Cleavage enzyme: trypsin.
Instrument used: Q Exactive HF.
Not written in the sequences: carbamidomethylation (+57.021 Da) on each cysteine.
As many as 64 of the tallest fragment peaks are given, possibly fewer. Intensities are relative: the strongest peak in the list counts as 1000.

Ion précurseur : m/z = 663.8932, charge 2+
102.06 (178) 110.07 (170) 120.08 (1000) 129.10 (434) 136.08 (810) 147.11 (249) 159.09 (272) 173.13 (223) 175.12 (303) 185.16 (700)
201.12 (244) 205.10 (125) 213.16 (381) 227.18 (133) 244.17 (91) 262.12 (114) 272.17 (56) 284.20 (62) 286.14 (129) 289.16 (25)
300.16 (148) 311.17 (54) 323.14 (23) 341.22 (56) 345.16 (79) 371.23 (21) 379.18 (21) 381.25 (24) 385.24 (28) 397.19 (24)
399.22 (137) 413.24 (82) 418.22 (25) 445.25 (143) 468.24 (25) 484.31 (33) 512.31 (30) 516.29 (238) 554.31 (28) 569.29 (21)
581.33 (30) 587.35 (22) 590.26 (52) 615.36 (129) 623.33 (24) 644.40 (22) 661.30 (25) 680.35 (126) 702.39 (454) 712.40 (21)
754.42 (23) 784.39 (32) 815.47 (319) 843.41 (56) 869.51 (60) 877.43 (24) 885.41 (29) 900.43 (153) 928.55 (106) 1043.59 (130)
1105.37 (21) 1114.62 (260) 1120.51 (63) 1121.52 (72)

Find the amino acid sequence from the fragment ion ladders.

Precursor at m/z 663.8932 and 2+, hence neutral mass 1325.772 Da.

From the C-terminus, the y series, with water plus one proton (19.018) as its origin:
y1 175.12: +156.10 = R
y2 289.16: +114.04 = N
y 445.25: +156.09 = a gap consistent with R, or G + V
y 516.29: +71.04 = A
y 615.36: +99.07 = V
y 702.39: +87.03 = S
y 815.47: +113.08 = L/I
y 928.55: +113.08 = L/I
y 1043.59: +115.04 = D
y 1114.62: +71.03 = A
From the final y ion to the whole peptide (MH+): 212.16 = a gap consistent with L/I + V

The b-ion series, read from the N-terminus, with a start of 1.007 (one proton):
b2 213.16: +212.15 = a gap consistent with L/I + V
b3 284.20: +71.04 = A
b4 399.22: +115.02 = D
b5 512.31: +113.09 = L/I

From these steps alone: (212.15 Da)ADLLSVA(156.09 Da)NR. L stands for leucine or isoleucine, which have the same mass.

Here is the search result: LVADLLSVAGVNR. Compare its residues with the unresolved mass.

LV accounts for the 212.15 gap (calc. 212.152).
GV accounts for the 156.09 gap (calc. 156.090).
Peptide mass: 1325.767 Da (calculated).

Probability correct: 99%
Ion assignments:
175.12,y1
185.16,a2
213.16,b2
284.20,b3
286.14,internal VAD
289.16,y2
300.16,internal ADL
371.23,a4
399.22,b4
413.24,internal ADLL
445.25,y4
484.31,a5
512.31,b5
516.29,y5
615.36,y6
702.39,y7
815.47,y8
928.55,y9
1043.59,y10
1114.62,y11